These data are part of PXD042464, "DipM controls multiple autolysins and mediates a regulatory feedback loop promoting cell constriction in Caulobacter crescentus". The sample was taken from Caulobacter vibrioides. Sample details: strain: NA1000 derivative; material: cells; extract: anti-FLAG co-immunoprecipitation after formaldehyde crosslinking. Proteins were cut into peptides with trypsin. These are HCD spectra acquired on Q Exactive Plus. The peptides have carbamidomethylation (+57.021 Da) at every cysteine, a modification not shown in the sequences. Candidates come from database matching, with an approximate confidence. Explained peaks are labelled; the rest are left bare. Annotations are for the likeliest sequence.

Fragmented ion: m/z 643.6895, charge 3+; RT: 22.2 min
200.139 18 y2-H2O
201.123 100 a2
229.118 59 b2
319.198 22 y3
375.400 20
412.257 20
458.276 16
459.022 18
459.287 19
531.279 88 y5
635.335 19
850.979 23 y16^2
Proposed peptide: VEEETKTKGGIIIPDTAK
Posterior probability: 0.60
Neutral mass: 1928.047 Da